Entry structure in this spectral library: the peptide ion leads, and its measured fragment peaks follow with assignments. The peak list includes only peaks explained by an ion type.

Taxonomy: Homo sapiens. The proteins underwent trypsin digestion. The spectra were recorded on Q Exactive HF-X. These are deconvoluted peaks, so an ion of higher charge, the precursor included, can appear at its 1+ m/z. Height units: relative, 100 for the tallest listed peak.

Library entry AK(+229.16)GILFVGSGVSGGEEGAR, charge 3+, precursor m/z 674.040
102.055, 10 [E immonium]
112.087, 8 [R-NH3 immonium]
120.081, 68 [F immonium]
143.118, 17 [GI-CO internal]
158.093, 16 [y1-NH3]
171.113, 9 [GI internal]
175.120, 56 [y1]
219.150, 17 [FV-CO internal]
230.171, 100 [whole tag]
233.166, 19 [LF-CO internal]
247.145, 8 [FV internal]
261.160, 17 [LF internal]
284.198, 7 [GIL internal]
286.152, 6 [y3-NH3]
303.179, 28 [y3]
429.304, 27 [b2]
432.221, 21 [y4]
486.326, 33 [b3]
528.373, 16 [K(+229.16)GI internal]
571.415, 55 [a4]
599.410, 52 [b4]
618.287, 8 [y6]
641.456, 14 [K(+229.16)GIL internal]
684.500, 31 [a5]
712.495, 37 [b5]
762.341, 80 [y8]
831.569, 34 [a6]
859.565, 12 [b6]
861.409, 6 [y9]
862.413, 7 [y9 13C]
918.432, 14 [y10]
1005.464, 20 [y11]
1044.474, 10 [y12-H2O]
1062.485, 79 [y12]
1161.556, 18 [y13]
Reliability: 0.99